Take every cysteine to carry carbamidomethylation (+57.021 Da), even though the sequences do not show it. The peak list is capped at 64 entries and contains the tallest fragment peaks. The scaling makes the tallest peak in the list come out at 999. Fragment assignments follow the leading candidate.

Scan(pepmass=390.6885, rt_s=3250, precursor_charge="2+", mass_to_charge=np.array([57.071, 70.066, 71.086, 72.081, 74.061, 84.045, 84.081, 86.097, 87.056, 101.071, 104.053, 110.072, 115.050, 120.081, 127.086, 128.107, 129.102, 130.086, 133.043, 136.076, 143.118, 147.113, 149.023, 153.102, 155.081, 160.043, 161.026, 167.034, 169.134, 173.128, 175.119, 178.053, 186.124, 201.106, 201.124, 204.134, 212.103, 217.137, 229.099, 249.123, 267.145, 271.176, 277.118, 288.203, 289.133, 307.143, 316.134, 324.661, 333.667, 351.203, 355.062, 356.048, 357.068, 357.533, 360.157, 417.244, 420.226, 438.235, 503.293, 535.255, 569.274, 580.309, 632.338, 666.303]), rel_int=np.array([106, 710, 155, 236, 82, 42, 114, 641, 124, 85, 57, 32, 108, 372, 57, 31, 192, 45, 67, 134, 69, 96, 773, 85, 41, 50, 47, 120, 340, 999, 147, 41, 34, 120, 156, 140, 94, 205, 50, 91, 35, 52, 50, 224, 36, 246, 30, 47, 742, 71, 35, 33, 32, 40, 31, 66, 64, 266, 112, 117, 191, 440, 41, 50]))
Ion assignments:
147.11	y1 +K
204.13	y2 +G
351.20	y3 +F
438.24	y4 +S
569.27	y5 +M
333.67	y6^2 +P
115.05	b2 +GG
212.10	b3 +P
129.10	y1-H2O
130.09	y1-NH3
186.12	y2-H2O
420.23	y4-H2O
324.66	y6-H2O^2
87.06	a2
316.13	internal-PMS
70.07	P immonium
84.08	K-NH3 immonium
104.05	M immonium
120.08	F immonium
Sequence: GGPMSFGK, 99%
Modified residues: none; Monoisotopic mass: 779.3636 Da; Precursor mass error: -1.5 ppm; Bond coverage: 6 of 7; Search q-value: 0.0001; Protein match: ATP-dependent zinc metalloprotease FtsH (ftsH, Q9HV48); Precursor neutral mass: 779.362 Da; Order not shown by the fragments: none

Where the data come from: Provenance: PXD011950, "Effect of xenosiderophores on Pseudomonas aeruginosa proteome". The origin of the sample is Pseudomonas aeruginosa PAO1. Proteins were digested with trypsin. Analysis was carried out on Q Exactive.